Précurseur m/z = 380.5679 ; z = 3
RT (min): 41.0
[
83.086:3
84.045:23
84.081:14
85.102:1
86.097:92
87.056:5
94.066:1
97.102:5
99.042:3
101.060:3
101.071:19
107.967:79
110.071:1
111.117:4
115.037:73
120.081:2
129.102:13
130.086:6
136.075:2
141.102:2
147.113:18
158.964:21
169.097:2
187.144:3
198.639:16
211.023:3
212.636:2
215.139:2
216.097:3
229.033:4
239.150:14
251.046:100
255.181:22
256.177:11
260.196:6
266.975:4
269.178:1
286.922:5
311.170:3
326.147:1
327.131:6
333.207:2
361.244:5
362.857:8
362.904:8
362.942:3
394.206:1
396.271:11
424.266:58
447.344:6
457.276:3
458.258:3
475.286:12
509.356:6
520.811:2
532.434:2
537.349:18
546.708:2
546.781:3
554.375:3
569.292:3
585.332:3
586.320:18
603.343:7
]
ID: VRPALQNTLK (near certain, 99%)
Chemical formula: C50H90N16O14 | Calculated monoisotopic mass: 1138.6822 Da | Backbone bonds with an ion: 8 of 9 | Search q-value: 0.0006 | Observed mass: 1138.682 Da
Peak identities: 86.097: Imm-L/I | 424.266: b4 | 84.045: Imm-Q-NH3 | 101.071: Imm-Q | 147.113: y1 | 586.320: y5-NH3 | 537.349: b5 | 84.081: Imm-K-NH3 | 239.150: b2-NH3 | 129.102: y1-H2O | 475.286: y4 | 396.271: a4 | 256.177: b2 | 603.343: y5 | 130.086: y1-NH3 | 509.356: a5 | 260.196: y2 | 87.056: Imm-N | 361.244: y3 | 585.332: y5-H2O | 458.258: y4-NH3 | 457.276: y4-H2O | 520.811: y9++ | 212.636: b4++ | 333.207: b6++ | 120.081: b2-NH3++ | 269.178: b5++

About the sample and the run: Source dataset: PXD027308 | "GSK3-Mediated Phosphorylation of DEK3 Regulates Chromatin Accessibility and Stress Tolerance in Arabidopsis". Organism of origin: Arabidopsis thaliana. Sample details: material: seedling nuclei; time: 10 days old; genotype: DEK3 T313D-GFP (phospho-mimic); treatment: GFP immunoprecipitation; extract: anti-GFP pull-down of cross-linked nuclear extract. Protein digestion was performed with trypsin. The spectra come from Q Exactive, and fragmentation was by HCD.